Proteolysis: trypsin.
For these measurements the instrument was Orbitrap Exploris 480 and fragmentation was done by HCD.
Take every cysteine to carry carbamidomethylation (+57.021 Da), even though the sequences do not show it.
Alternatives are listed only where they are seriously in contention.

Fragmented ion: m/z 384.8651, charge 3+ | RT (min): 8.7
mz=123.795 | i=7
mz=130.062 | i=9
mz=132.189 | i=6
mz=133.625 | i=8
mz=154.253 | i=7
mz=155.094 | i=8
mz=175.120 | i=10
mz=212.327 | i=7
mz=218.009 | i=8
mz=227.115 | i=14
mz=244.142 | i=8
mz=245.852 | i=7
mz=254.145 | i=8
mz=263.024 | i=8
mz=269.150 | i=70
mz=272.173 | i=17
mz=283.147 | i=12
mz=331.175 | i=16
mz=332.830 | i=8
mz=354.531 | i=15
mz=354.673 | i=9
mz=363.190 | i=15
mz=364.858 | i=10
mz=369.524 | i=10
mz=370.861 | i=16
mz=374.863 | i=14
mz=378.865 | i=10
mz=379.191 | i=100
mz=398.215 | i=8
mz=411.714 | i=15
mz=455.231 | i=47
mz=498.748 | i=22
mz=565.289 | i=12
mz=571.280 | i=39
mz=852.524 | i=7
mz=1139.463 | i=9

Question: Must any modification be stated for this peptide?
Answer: Modifications to report: none.

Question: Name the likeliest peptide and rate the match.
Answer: {"SRSPHCRPR": "firm"}

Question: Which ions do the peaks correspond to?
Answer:
  175.12 y1
  272.17 y2
  363.19 y5²⁺
  411.71 y6²⁺
  455.23 y7²⁺
  244.14 b2
  331.18 b3
  565.29 b5
  283.15 b5²⁺
  571.28 y4-NH3
  354.67 y5-NH3²⁺
  227.12 b2-NH3
  378.87 precursor-H2O³⁺
  379.19 precursor-NH3³⁺

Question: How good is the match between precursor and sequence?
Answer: A theoretical m/z of 384.8650 puts the error at +0.4 ppm.